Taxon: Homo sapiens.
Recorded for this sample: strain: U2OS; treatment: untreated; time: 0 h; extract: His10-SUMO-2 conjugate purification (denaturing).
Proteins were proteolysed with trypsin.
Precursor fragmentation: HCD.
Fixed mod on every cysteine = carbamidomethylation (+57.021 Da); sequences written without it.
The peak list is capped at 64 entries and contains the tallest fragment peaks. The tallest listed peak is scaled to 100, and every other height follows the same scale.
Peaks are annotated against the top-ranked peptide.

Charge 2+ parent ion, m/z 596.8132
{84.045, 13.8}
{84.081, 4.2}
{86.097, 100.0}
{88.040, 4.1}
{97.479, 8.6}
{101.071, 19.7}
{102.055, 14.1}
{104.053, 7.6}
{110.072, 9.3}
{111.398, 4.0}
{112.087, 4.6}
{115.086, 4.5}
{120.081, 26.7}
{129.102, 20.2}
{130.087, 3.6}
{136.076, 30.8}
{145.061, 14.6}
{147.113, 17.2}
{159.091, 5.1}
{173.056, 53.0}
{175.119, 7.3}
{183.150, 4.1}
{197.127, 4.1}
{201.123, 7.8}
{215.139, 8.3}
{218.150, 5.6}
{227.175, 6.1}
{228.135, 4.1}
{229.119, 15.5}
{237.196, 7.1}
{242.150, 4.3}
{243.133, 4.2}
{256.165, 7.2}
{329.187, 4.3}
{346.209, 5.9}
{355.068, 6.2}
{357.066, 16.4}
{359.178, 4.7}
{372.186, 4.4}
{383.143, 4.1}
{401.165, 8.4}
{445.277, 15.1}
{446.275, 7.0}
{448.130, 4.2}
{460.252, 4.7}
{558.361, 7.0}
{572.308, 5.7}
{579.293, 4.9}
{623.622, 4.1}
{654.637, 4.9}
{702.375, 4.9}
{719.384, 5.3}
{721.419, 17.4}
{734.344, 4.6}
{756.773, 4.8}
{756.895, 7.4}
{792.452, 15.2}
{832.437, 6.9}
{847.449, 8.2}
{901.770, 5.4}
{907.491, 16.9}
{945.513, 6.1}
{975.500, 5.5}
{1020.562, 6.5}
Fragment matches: 147.113: y1, 218.150: y2, 346.209: y3, 445.277: y4, 558.361: y5, 721.419: y6, 792.452: y7, 907.491: y8, 1020.562: y9, 173.056: b1, 401.165: b3, 129.102: y1-H2O, 130.087: y1-NH3, 201.123: y2-NH3, 329.187: y3-NH3, 145.061: a1, 228.135: internal VQ, 229.119: internal ID, 84.045: imm(E-H2O), 84.081: imm(K-NH3), 86.097: imm(L/I), 88.040: imm(D), 101.071: imm(Q), 102.055: imm(E), 136.076: imm(Y)
ID: [+43.0058]-EIDAYIVQAK
Match confidence: almost certain
Chemical formula: C53H85N13O18
Monoisotopic mass: 1191.6136 Da
Mass error: -1.4 ppm
Backbone bonds with an ion: 9 of 9
Protein's organism: Homo sapiens
Observed mass: 1191.612 Da
Stretches of unproven order: none